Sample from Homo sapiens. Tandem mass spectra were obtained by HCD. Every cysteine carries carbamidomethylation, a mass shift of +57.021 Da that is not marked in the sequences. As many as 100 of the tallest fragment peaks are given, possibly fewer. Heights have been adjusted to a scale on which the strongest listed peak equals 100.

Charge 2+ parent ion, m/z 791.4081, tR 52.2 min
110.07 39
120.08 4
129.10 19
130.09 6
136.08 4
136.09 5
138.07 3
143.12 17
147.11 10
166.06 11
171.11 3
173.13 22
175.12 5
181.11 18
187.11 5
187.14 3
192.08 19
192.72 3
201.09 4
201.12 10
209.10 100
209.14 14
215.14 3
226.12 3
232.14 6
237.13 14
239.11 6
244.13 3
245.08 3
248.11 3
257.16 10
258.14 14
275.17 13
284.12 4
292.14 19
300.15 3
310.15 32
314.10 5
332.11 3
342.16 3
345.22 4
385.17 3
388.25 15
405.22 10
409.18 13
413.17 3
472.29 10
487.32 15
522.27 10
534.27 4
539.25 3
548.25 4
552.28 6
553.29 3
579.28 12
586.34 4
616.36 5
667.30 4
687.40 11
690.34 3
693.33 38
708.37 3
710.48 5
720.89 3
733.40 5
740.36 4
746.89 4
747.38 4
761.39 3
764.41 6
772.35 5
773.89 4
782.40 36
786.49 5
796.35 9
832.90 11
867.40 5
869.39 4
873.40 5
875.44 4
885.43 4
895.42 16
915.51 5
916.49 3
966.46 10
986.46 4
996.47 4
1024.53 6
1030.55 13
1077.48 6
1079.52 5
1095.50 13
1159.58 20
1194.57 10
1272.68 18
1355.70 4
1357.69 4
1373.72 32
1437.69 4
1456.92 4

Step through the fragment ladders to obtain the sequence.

Given a precursor m/z of 791.4081 and a charge of 2+, the neutral mass equals 1580.802 Da.

y ladder (C-terminus first), start = water + proton (19.018):
y1 147.11: +128.09 = K
y2 275.17: +128.06 = Q
y3 388.25: +113.08 = L/I
y4 487.32: +99.07 = V
y5 616.36: +129.04 = E
y6 687.40: +71.04 = A
y7 786.49: +99.09 = V
y9 1030.55: +244.06 = perhaps D + E (order unknown)
y10 1159.58: +129.03 = E
y11 1272.68: +113.10 = L/I
y12 1373.72: +101.04 = T
From the last y ion to the intact peptide (MH+): 208.09 = perhaps A + H (order unknown)

Starting from a proton (1.007), the b series reads from the N-terminus:
b2 209.10: +208.09 = perhaps A + H (order unknown)
b3 310.15: +101.05 = T
b5 552.28: +242.13 = perhaps E + L/I, or K + N (order unknown)
b6 667.30: +115.02 = D
b7 796.35: +129.05 = E
b8 895.42: +99.07 = V
b9 966.46: +71.04 = A
b10 1095.50: +129.04 = E
b11 1194.57: +99.07 = V
From the end of the b ladder to the whole peptide (MH+, less water): 369.23 = an unread stretch

Result: [gap 208.09]TLEDEVAEVLQK, incomplete where a mass is shown. Each L may be isoleucine.

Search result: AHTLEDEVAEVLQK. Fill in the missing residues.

208.09 Da is AH, whose residues add up to 208.096.
Peptide mass: 1580.805 Da (calculated).

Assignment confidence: 0.99
Fragment matches:
- 110.07: imm H
- 129.10: y1-H2O
- 130.09: y1-NH3
- 143.12: internal VA-CO
- 147.11: y1
- 171.11: internal VA
- 181.11: a2
- 187.14: internal TL-CO
- 201.09: internal AE
- 209.10: b2
- 215.14: internal TL
- 239.11: internal HT
- 245.08: internal ED
- 257.16: y2-H2O
- 258.14: y2-NH3
- 275.17: y2
- 292.14: b3-H2O
- 300.15: internal EVA
- 310.15: b3
- 388.25: y3
- 405.22: b4-H2O
- 487.32: y4
- 534.27: b5-H2O
- 539.25: b10-H2O 2+
- 548.25: b10 2+
- 552.28: b5
- 616.36: y5
- 667.30: b6
- 687.40: y6
- 746.89: y13-H2O 2+
- 747.38: y13-NH3 2+
- 782.40: parent-H2O 2+
- 786.49: y7
- 796.35: b7
- 895.42: b8
- 915.51: y8
- 966.46: b9
- 1030.55: y9
- 1077.48: b10-H2O
- 1095.50: b10
- 1159.58: y10
- 1194.57: b11
- 1272.68: y11
- 1355.70: y12-H2O
- 1373.72: y12